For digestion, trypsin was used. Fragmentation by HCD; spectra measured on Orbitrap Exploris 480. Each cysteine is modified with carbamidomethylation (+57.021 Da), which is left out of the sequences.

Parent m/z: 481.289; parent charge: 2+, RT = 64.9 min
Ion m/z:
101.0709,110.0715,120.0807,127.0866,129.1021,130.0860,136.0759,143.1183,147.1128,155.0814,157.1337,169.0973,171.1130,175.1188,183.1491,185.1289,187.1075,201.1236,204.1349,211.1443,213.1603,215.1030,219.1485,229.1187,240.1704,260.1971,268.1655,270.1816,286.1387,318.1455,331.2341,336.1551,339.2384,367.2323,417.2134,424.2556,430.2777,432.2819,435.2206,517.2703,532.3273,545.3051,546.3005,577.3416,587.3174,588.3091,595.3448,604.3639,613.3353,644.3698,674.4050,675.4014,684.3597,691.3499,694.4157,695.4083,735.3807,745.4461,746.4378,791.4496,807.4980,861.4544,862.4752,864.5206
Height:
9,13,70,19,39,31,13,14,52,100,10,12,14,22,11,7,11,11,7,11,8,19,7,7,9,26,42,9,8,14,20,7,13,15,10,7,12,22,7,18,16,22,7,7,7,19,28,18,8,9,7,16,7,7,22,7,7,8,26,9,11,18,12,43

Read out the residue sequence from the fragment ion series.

In neutral form, the 2+ precursor at m/z 481.289 has a mass of 960.563 Da.

y series read C-terminus first; origin at water plus a proton (19.018):
y1 147.1128: +128.0950 = K
y2 260.1971: +113.0843 = L/I
y3 331.2341: +71.0370 = A
y4 432.2819: +101.0478 = T
y5 595.3448: +163.0629 = Y
y6 694.4157: +99.0709 = V
y7 807.4980: +113.0823 = L/I
y8 864.5206: +57.0226 = G
Difference between MH+ and the last y ion: 97.05 = P

b ladder (N-terminus first), start = proton (1.007):
b2 155.0814: +154.0741 = a gap, perhaps G + P
b3 268.1655: +113.0841 = L/I
b4 367.2323: +99.0668 = V

Peptide match PGLVYTALK; calc. mass 960.564 Da. The ladders do not distinguish L from I.

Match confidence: 99%
Peak labels: {"155.0814": "b2+", "147.1128": "y1+", "864.5206": "y8+", "268.1655": "b3+", "129.1021": "y1-H2O+", "130.0860": "y1-NH3+", "595.3448": "y5+", "260.1971": "y2+", "694.4157": "y6+", "432.2819": "y4+", "331.2341": "y3+", "127.0866": "a2+", "367.2323": "b4+", "171.1130": "internal GL", "143.1183": "internal GL-CO", "318.1455": "internal YTA-H2O", "136.0759": "imm Y", "339.2384": "a4+", "807.4980": "y7+", "157.1337": "internal AL-CO", "270.1816": "internal GLV", "240.1704": "a3+", "213.1603": "internal LV", "613.3353": "b6-H2O+", "185.1289": "internal AL", "336.1551": "internal YTA", "435.2206": "internal VYTA"}